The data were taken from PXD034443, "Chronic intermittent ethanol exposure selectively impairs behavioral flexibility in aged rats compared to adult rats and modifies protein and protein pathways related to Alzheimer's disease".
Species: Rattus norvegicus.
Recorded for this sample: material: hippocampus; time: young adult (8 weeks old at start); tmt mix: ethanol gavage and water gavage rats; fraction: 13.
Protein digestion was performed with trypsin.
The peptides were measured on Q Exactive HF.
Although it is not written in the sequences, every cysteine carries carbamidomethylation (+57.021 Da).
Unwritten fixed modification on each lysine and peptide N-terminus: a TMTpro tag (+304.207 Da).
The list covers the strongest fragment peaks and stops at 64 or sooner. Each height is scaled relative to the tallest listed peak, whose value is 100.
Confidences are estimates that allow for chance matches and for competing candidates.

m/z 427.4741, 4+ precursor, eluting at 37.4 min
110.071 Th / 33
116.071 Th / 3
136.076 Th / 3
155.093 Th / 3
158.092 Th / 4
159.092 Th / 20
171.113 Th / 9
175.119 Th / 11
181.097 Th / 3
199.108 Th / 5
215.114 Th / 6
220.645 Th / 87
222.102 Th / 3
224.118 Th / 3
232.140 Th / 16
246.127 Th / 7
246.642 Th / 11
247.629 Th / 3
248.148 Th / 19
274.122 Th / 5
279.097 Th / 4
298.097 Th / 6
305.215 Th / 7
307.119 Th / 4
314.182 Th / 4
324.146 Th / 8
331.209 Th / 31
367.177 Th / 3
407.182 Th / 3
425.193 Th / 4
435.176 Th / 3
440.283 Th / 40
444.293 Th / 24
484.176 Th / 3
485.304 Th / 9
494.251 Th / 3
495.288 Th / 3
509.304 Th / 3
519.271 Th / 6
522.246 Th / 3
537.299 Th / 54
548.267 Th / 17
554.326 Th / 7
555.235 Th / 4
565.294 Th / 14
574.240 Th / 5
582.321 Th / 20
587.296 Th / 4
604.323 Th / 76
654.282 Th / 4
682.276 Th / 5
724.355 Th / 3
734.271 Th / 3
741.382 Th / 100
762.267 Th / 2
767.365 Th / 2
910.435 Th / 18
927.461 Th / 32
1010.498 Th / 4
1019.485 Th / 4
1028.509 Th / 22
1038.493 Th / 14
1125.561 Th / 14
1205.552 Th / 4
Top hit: YNPTWHCIVGR
Est. probability: 0.99
Modified residues: only the fixed ones
Elemental formula: C71[13C]7H116N20[15N]2O19S
Share of listed intensity explained: 67%
Backbone bonds with an ion: 9 of 10
Observed mass: 1705.867 Da
Residues whose order the peaks leave open: Y1-N2
Annotated peaks:
ion	m/z
y(1)+	175.12
y(2)+	232.14
y(3)+	331.21
y(4)+	444.29
y(5)+	604.32
y(6)+	741.38
y(7)+	927.46
y(8)+	1028.51
y(9)+	1125.56
b(2)+	582.32
y(1)-NH3+	158.09
y(2)-NH3+	215.11
y(3)-NH3+	314.18
y(5)-NH3+	587.30
y(6)-NH3+	724.36
y(7)-NH3+	910.44
y(8)-H2O+	1010.50
b(2)-NH3+	565.29
a(1)+	440.28
a(2)+	554.33
int PT-CO	171.11
int PT-H2O	181.10
int PT	199.11
int CI-CO	246.13
int CI	274.12
int HC	298.10
int WH	324.15
int TWH-H2O	407.18
int TWH	425.19
int WHC	484.18
int PTWH	522.25
int PTWHC	682.28
Imm-H	110.07
Imm-Y	136.08
Imm-W	159.09
intact tag	305.22